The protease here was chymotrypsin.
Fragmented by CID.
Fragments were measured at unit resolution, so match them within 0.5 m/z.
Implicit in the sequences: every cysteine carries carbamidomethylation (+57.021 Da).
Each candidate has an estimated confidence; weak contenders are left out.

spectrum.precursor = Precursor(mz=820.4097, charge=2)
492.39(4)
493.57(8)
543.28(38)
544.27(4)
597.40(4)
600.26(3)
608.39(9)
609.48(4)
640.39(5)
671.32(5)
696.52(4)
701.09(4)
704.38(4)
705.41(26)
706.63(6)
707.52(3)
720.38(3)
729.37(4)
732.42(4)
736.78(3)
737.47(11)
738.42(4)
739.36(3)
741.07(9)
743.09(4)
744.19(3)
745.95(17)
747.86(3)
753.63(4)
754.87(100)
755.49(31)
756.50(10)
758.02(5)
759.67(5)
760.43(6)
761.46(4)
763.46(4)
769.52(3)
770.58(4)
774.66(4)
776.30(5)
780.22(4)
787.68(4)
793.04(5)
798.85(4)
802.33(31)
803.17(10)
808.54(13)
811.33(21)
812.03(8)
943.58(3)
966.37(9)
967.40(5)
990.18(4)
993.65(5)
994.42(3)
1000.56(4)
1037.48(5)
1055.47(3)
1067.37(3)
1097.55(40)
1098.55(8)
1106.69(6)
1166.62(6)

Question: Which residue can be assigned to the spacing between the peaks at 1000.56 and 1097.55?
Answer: Peak-to-peak difference 96.99; matches proline (P), residue mass 97.05.

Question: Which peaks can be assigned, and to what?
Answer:
| m/z | ion |
|---|---|
| 1000.56 | y10 |
| 1097.55 | y11 |
| 543.28 | b4 |
| 640.39 | b5 |
| 737.47 | b6 |
| 808.54 | b7 |
| 1037.48 | b10 |
| 1166.62 | b11 |
| 705.41 | b13^2 |
| 754.87 | b14^2 |
| 720.38 | b6-17 |
| 811.33 | parent-18^2 |
| 544.27 | b4 13C |
| 738.42 | b6 13C |
| 1098.55 | y11 13C |

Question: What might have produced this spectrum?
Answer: ARWEPPAGTAEDQVL
Confidence: high, 99%
Runners-up: none

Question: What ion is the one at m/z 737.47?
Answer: The signal at m/z 737.47 corresponds to b6, namely the first 6 residues (ARWEPP), charge 1+.

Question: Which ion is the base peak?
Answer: The ion b14^2 accounts for m/z 754.87: the first 14 residues (ARWEPPAGTAEDQV), charge 2+.

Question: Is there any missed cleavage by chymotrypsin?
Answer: Missed after W3; count 1.